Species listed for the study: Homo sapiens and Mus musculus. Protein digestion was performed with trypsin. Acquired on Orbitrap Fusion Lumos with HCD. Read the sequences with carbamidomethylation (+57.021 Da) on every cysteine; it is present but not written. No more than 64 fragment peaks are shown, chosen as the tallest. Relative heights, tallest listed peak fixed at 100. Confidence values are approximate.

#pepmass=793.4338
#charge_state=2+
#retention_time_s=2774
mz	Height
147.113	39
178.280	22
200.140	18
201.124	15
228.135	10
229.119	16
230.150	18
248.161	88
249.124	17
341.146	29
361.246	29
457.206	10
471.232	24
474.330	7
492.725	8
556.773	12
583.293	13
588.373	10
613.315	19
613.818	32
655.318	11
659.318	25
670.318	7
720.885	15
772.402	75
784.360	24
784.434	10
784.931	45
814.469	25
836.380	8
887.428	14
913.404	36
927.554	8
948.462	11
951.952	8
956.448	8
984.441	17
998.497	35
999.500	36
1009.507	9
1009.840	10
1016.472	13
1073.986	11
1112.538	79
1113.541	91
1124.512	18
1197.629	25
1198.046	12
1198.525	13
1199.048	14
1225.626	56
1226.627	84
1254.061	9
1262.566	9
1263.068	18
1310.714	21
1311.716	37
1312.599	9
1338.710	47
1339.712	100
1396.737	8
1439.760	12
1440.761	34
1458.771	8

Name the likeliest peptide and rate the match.
(pyro)-QYLRDLPENLLTK (99%)

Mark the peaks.
1113.54 -> b9 M+1, 248.16 -> y2, 1226.63 -> b10 M+1, 1112.54 -> b9, 772.40 -> b6, 1225.63 -> b10, 1338.71 -> b11, 147.11 -> y1, 999.50 -> b8 M+1, 998.50 -> b8, 361.25 -> y3, 341.15 -> internal PEN, 1197.63 -> a10, 659.32 -> b5, 814.47 -> y7, 1310.71 -> a11, 613.32 -> b10++, 200.14 -> internal NL-CO, 230.15 -> y2-H2O, 229.12 -> internal DL, 201.12 -> internal DL-CO, 1439.76 -> b12, 556.77 -> b9++, 784.43 -> precursor-H2O++, 588.37 -> y5, 228.14 -> internal NL, 927.55 -> y8, 474.33 -> y4
Apparently also in the isolation window: ARENPSEEAQNLVEFTDEEGYGRYLDLHDCYLK, 5+, precursor 792.97. Ions: 471.23 -> b4, 583.29 -> y4, 655.32 -> b6, 784.36 -> b7, 913.40 -> b8, 948.46 -> y7, 984.44 -> b9